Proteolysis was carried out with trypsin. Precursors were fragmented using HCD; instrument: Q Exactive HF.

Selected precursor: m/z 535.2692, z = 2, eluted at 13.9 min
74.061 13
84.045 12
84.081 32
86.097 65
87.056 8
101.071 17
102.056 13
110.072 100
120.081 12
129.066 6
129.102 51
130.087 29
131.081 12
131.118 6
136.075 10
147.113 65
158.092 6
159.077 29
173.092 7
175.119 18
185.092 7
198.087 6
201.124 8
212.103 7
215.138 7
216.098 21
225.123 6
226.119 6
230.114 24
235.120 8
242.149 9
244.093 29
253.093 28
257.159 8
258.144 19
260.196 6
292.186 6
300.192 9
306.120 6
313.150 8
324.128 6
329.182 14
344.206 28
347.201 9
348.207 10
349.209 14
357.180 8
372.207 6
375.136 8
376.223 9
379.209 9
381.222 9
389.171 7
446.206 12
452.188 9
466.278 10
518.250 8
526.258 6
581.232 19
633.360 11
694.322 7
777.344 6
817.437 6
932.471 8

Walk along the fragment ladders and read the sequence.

The precursor's neutral mass is 1068.524 Da, given m/z 535.2692 and charge 2+.

y ions read from the C-terminal end; the starting point is water plus a proton (19.018):
y1 147.113: +128.095 = K
y3 376.223: +229.110 = a gap that fits Q + T (order open)
y? 817.437: +441.214 = a gap (residues unknown)
y? 932.471: +115.034 = D
Gap from the last y ion to MH+: 137.06 = H

b ladder, read from the N-terminal end, beginning with a proton (1.007):
b2 253.093: +252.086 = a gap that fits D + H (order open)
b3 324.128: +71.035 = A
b4 452.188: +128.060 = Q
b5 581.232: +129.044 = E
b6 694.322: +113.090 = L/I
Last b ion to whole peptide (MH+, less water): 357.20 = a gap (residues unknown)

These singly charged ions give only part of the sequence: HDAQEL[229.110]K. Mass does not tell L from I, so L stands for either.

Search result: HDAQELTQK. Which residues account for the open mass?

The gap of 229.110 is TQ, calculated 229.106.
Calculated mass 1068.520 Da; observed 1068.524 Da.

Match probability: 99%
Interpreted peaks:
74.061	immonium T
84.045	immonium E-H2O
84.081	immonium K-NH3
86.097	immonium L/I
101.071	immonium Q
102.056	immonium E
110.072	immonium H
129.102	y1-H2O
130.087	y1-NH3
147.113	y1
253.093	b2
257.159	y2-H2O
258.144	y2-NH3
306.120	b3-H2O
324.128	b3
376.223	y3
452.188	b4
526.258	precursor-H2O++
581.232	b5
694.322	b6
777.344	b7-H2O
817.437	y7
932.471	y8